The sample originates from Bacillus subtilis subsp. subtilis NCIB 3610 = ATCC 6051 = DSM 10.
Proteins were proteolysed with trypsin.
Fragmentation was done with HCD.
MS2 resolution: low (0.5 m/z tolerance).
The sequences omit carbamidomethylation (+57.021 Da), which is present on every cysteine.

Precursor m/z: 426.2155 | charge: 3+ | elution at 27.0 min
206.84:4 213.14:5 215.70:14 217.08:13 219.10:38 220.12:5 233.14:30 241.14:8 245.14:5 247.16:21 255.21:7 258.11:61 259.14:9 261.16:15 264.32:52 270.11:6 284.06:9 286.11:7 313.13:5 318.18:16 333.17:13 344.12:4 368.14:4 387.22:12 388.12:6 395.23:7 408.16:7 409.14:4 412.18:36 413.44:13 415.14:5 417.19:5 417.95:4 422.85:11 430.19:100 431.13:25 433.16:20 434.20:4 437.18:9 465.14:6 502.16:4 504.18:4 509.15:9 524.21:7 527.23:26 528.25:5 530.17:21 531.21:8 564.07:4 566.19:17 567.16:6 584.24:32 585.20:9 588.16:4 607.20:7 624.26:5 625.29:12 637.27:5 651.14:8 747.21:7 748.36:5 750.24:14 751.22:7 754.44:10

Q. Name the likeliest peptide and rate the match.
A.
- FVADPYGPPGTR (0.99)

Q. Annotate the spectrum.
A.
215.70,y4++
219.10,a2
247.16,b2
258.11,y2-H2O
264.32,y5++
318.18,b3
333.17,y3
412.18,y4-H2O
422.85,y8++
430.19,y4
431.13,y4 iso1
433.16,b4
434.20,b4 iso1
527.23,y5
528.25,y5 iso1
530.17,b5
531.21,b5 iso1
584.24,y6
585.20,y6 iso1
750.24,b7
751.22,b7 iso1